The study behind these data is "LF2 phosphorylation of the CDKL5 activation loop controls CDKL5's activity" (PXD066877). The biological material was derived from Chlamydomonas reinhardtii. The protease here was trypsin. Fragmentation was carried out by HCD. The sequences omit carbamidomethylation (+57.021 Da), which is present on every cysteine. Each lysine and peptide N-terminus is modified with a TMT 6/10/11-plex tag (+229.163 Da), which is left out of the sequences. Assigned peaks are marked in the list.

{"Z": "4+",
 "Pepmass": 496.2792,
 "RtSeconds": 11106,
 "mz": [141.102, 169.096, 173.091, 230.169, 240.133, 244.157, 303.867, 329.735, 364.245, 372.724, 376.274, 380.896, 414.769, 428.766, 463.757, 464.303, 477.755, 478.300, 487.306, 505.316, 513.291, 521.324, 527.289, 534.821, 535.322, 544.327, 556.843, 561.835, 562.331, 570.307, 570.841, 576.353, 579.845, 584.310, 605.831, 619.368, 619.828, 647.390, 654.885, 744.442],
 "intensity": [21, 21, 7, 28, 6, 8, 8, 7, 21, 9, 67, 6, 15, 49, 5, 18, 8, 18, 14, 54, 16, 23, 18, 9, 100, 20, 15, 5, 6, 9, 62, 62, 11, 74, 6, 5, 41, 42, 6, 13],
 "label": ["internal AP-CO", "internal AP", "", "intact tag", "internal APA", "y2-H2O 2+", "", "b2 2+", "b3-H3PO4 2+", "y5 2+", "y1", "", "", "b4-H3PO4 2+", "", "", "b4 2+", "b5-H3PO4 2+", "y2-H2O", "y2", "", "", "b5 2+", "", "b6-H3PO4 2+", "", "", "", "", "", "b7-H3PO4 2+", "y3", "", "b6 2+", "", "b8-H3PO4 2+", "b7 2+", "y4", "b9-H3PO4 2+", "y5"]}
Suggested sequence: KAS(ph)EVNAPAAEK [0.99]
Monoisotopic mass: 1981.0854 Da | Error: +1.2 ppm | Bond coverage: 9 of 11 | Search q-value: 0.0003 | Neutral mass: 1981.088 Da | Order not fixed by the main ion series: K1-A2, S3-E4